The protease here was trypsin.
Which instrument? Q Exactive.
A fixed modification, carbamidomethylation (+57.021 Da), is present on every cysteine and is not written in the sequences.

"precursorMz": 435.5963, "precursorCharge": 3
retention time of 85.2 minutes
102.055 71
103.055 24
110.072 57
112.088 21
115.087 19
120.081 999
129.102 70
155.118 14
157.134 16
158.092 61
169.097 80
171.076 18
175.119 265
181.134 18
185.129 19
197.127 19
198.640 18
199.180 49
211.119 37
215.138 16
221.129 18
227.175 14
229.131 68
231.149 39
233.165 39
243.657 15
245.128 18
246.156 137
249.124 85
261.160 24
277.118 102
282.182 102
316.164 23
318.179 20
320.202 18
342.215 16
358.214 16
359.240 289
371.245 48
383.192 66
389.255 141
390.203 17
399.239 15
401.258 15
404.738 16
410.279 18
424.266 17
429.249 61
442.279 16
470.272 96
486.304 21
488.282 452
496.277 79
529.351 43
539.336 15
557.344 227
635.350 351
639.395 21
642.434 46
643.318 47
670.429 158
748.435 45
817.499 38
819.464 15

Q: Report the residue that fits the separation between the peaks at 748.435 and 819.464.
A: The spacing of 71.029 matches alanine (A), whose residue mass is 71.037.

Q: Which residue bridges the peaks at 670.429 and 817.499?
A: Taking the difference yields 147.070, in agreement with phenylalanine (F), residue mass 147.068.

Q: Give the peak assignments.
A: y1 175.12, y2 246.16, y3 359.24, y4 488.28, y5 635.35, y5^2+ 318.18, y6 748.44, y7 819.46, b3 389.26, b4 486.30, b4^2+ 243.66, b5 557.34, b6 670.43, b7 817.50, y1-17 158.09, y2-17 229.13, y3-17 342.22, y4-18 470.27, b3-18 371.25, b5-18 539.34, a5 529.35, a6 642.43, int. AL-28 157.13, int. PA 169.10, int. AL 185.13, int. LF-28 233.17, int. FP 245.13, int. FE-28 249.12, int. LF 261.16, int. FE 277.12, int. PAL 282.18, int. FPA 316.16, int. LFP 358.21, int. LFE 390.20, int. LFPA 429.25, Imm-E 102.06, Imm-R-17 112.09, Imm-F 120.08

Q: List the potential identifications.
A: KLFPALFELAR - 0.99

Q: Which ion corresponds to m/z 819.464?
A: m/z 819.464 represents y7, namely the last 7 residues (ALFELAR), charge 1+.